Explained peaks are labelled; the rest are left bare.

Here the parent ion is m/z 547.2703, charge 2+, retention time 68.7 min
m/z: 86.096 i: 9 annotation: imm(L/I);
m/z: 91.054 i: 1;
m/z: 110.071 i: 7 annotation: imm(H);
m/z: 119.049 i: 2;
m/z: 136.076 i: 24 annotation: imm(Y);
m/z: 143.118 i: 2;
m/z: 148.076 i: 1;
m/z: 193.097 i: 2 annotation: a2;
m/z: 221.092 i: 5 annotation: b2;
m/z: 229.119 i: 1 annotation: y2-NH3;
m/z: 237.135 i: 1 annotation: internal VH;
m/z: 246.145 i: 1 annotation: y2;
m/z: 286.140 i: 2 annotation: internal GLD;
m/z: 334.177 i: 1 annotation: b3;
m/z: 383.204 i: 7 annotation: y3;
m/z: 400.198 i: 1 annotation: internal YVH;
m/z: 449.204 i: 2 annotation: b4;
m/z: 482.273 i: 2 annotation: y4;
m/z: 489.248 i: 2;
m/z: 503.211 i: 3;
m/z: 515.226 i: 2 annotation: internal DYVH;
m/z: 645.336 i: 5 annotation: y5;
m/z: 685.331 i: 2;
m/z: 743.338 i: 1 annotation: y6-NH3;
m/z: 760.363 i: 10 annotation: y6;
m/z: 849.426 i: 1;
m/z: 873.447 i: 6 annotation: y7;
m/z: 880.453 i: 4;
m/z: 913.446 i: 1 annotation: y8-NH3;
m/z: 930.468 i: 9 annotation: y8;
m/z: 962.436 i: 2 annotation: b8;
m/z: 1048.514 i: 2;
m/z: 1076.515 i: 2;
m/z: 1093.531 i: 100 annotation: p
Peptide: YGLDYVHNL (confidence 99%)
Precursor mass error: +1.9 ppm
Intensity explained: 90%
Source protein: NADH-ubiquinone oxidoreductase chain 4L (MT-ND4L, P03901)
Measured neutral mass: 1092.526 Da
Residues whose order the peaks leave open: none

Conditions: Material from Homo sapiens was analysed. Sample conditions: run type: fraction series; strain: SK-N-MC expressing HLA-A*02:01; material: cells; health: Ewing sarcoma; treatment: untreated; extract: HLA class I peptides (bb7.2 immunoprecipitation); fraction: 3. The peptides were analyzed without enzymatic digestion. Which instrument? Orbitrap Fusion.